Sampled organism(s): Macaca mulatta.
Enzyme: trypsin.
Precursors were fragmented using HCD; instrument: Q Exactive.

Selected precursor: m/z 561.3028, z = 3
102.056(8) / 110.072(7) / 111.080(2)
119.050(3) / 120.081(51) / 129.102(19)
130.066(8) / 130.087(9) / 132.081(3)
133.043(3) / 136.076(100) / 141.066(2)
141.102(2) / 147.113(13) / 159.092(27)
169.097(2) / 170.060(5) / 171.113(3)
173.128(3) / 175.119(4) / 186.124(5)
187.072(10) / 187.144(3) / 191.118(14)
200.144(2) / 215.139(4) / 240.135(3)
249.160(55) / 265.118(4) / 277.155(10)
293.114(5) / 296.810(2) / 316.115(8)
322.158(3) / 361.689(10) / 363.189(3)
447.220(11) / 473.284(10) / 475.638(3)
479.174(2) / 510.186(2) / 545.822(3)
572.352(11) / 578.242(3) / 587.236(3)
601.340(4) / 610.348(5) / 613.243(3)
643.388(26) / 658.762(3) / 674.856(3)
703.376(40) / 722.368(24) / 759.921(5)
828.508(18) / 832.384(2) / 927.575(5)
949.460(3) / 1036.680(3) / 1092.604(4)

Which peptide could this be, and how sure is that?
YLGEEYVK[Carbamidomethyl]AVANLR (prob. 90%)

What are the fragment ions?
y1+ (175.119), y4+ (473.284), y5+ (572.352), y6+ (643.388), y7+ (828.508), y8+ (927.575), y9++ (545.822), y10++ (610.348), y11++ (674.856), y12++ (703.376), y13++ (759.921), b2+ (277.155), y10-H2O++ (601.340), a2+ (249.160), LG internal (171.113), GE internal (187.072), EY-CO internal (265.118), EY internal (293.114), GEE internal (316.115), imm. E (102.056), imm. Y (136.076)

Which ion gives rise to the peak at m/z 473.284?
The peak at m/z 473.284 is assigned to y4+, which represents the last 4 residues (ANLR), charge 1+.